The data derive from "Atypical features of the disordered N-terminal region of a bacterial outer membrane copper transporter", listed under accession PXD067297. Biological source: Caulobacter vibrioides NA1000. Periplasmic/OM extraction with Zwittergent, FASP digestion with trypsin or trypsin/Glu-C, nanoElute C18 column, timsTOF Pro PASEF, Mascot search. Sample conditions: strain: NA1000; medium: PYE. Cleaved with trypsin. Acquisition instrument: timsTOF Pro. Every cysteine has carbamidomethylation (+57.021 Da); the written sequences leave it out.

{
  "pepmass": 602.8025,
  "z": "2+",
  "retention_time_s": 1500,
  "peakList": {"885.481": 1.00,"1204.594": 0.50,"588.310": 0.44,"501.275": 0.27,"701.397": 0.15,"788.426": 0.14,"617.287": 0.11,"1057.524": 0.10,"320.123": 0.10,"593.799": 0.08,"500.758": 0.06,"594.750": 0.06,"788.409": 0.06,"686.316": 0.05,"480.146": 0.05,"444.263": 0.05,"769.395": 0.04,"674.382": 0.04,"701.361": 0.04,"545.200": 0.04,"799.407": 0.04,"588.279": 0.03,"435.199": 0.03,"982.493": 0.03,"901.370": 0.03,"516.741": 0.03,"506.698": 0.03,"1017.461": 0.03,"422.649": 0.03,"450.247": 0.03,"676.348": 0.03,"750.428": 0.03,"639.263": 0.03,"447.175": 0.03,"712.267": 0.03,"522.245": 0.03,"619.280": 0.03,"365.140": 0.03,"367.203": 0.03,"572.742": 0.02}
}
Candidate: FGDPSLSGPTAR
How sure: 0.99
Modifications: none
Calculated monoisotopic mass: 1203.5884 Da
Matched intensity: 78%
Cleavages seen: 8 of 11
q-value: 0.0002
From protein: Xaa-pro dipeptidyl-peptidase (CCNA_02237, A0A0H3CBJ5)
Position in protein: 30-41
Taxon: Caulobacter vibrioides
Measured neutral mass: 1203.590 Da
Termini: one end was not made by the enzyme
Assigned peaks: y4 = 444.263; y5 = 501.275; y6 = 588.310; y7 = 701.397; y8 = 788.426; y9 = 885.481; y10++ = 500.758; y11 = 1057.524; b3 = 320.123; b6 = 617.287; y10-H2O = 982.493; b7-H2O = 686.316; prec-H2O++ = 593.799; prec = 1204.594